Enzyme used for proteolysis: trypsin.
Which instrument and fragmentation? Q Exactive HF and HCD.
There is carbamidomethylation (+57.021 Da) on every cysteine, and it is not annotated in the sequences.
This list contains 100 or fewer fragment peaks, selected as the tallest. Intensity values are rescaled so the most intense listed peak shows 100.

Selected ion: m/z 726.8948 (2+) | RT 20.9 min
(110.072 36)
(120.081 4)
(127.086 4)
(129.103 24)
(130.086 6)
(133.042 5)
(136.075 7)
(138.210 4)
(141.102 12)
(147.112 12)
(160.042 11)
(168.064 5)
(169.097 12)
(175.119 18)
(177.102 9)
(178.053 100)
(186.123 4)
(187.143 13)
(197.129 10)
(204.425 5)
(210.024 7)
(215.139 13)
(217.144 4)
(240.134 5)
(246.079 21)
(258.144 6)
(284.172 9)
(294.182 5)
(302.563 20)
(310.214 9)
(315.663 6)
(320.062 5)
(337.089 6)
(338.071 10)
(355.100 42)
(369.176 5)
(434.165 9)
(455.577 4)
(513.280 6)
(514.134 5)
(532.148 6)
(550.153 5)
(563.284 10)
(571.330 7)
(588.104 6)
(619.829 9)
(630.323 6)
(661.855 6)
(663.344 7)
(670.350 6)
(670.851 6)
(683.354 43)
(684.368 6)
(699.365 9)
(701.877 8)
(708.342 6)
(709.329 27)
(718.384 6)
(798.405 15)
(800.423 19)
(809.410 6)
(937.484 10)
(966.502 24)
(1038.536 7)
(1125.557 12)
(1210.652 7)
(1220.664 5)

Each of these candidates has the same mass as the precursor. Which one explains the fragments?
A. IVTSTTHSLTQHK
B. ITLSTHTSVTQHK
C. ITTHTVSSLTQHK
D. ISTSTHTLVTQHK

(B)

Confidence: 99%
Peak identities: 110.072 -> immonium H; 129.103 -> y1-18; 800.423 -> y7; 187.143 -> a2; 215.139 -> b2; 1125.557 -> y10; 147.112 -> y1; 197.129 -> b2-18; 563.284 -> y10^2; 937.484 -> y8; 284.172 -> y2; 619.829 -> y11^2; 310.214 -> b3-18; 1038.536 -> y9; 670.851 -> y12^2 M+1; 670.350 -> y12^2; 718.384 -> p-17^2; 513.280 -> y4; 130.086 -> y1-17